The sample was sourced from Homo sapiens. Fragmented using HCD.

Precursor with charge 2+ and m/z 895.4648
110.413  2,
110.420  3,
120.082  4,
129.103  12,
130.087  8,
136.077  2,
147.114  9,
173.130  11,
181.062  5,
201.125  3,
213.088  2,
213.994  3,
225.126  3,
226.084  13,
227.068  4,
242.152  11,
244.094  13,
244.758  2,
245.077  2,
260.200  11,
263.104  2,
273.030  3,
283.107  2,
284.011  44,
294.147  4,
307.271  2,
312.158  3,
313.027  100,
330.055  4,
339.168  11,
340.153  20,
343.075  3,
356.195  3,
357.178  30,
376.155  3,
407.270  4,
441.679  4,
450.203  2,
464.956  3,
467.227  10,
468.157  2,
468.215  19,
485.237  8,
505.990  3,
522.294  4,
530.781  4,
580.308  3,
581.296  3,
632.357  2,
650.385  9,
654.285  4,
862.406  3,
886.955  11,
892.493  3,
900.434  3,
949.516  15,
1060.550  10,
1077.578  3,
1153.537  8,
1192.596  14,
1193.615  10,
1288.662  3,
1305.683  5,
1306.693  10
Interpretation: QDLQLDQGNQKDFIK
How sure: 99%
Modifications: none
Elemental formula: C77H124N22O27
Monoisotopic mass: 1788.9006 Da
Matched intensity: 51%
Source protein: Leucine zipper transcription factor-like protein 1 (LZTFL1, Q9NQ48)
Organism: Homo sapiens
Neutral mass: 1788.915 Da
Assignments: 147.114 is y1 +K, 260.200 is y2 +I, 407.270 is y3 +F, 522.294 is y4 +D, 650.385 is y5 +K, 892.493 is y7 +NQ, 949.516 is y8 +G, 1077.578 is y9 +Q, 1192.596 is y10 +D, 1305.683 is y11 +L, 244.094 is b2 +QD, 357.178 is b3 +L, 485.237 is b4 +Q, 129.103 is y1-H2O, 130.087 is y1-NH3, 1060.550 is y9-NH3, 530.781 is y9-NH3^2, 1288.662 is y11-NH3, 226.084 is b2-H2O, 227.068 is b2-NH3, 339.168 is b3-H2O, 340.153 is b3-NH3, 467.227 is b4-H2O, 468.215 is b4-NH3, 580.308 is b5-H2O, 581.296 is b5-NH3, 886.955 is precursor-NH3^2, 242.152 is internal-LQ, 263.104 is internal-DF, 120.082 is immonium F